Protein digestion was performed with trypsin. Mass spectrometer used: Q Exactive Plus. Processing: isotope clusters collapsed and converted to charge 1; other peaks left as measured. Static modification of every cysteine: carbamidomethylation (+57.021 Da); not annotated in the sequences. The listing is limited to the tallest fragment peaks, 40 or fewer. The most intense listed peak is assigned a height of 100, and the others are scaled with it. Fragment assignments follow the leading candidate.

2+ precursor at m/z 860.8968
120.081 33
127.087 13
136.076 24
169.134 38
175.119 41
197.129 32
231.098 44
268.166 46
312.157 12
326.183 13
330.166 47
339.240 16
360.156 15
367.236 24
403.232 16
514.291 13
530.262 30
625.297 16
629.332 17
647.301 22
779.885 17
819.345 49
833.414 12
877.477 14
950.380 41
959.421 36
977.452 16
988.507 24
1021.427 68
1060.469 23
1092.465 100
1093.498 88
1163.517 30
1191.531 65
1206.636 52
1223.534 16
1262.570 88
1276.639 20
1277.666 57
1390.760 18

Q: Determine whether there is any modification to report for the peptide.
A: No modification to report.

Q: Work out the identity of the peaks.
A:
175.119 → y1
403.232 → y3
647.301 → y5
819.345 → y7
1021.427 → y9
1092.465 → y10
1191.531 → y11
1262.570 → y12
360.156 → b3
530.262 → b5
629.332 → b6
169.134 → int. PV-CO
197.129 → int. PV
268.166 → int. PVA
312.157 → int. DPV
367.236 → int. PVAV
120.081 → Imm-F

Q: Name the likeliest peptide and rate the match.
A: FDPVAVAAMGDEDVER (prob. 0.99)

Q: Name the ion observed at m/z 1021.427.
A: m/z 1021.427 is y9: the last 9 residues (AMGDEDVER), charge 1+.

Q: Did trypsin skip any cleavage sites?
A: No missed sites.

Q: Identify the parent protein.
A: DNA-3-methyladenine glycosylase I (tag, A0A7H8UAB4), residues 63 to 78.